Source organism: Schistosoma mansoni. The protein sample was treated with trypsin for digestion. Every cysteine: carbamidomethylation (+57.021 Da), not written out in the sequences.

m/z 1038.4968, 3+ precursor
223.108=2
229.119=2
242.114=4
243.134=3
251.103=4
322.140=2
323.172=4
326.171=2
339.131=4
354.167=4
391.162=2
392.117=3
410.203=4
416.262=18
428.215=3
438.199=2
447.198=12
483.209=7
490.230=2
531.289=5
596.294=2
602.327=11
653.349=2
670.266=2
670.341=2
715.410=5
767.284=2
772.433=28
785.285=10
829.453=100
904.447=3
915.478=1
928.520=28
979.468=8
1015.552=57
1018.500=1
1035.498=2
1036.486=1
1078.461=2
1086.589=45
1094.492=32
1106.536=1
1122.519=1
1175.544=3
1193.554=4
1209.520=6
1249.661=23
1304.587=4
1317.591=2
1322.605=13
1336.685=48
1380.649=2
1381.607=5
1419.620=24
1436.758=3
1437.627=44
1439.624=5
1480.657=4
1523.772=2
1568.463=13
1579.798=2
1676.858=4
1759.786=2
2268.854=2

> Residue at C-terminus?
R = arginine.

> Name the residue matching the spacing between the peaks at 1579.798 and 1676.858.
The spacing comes out at 97.060. That corresponds to proline (P), residue mass 97.053.

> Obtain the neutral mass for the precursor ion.
Taking the proton mass 1.00728 off the m/z and then multiplying by 3 gives 3112.469 Da.

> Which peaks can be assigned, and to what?
y(3) (416.262) | y(4) (531.289) | y(5) (602.327) | y(6) (715.410) | y(7) (772.433) | y(8) (829.453) | y(9) (928.520) | y(10) (1015.552) | y(11) (1086.589) | y(12) (1249.661) | y(13) (1336.685) | y(16) (1579.798) | y(17) (1676.858) | b(2) (229.119) | b(6) (653.349) | b(8) (904.447) | b(9) (1035.498) | b(10) (1122.519) | b(11) (1193.554) | b(12) (1322.605) | b(13) (1437.627) | b(11)-H2O (1175.544) | b(12)-H2O (1304.587) | b(13)-H2O (1419.620) | b(17)-H2O (1759.786) | SY-CO internal (223.108) | PGS internal (242.114) | SY internal (251.103) | SYA internal (322.140) | DPL internal (326.171) | LADQ internal (428.215)

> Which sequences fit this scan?
EVDPLVHNMSAEDPGSVSYASVGGLADQIR
Certainty: 99%
Close rivals: none

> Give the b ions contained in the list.
b2, b6, b8, b9, b10, b11, b12 and b13.

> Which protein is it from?
Putative 26s protease regulatory subunit S10b (G4VTJ6), residues 120 to 149 (other genes whose proteins hold it: 1).

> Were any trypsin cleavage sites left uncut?
It has none.

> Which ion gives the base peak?
m/z 829.453 is assigned as y(8), that is, the last 8 residues (GGLADQIR), charge 1+.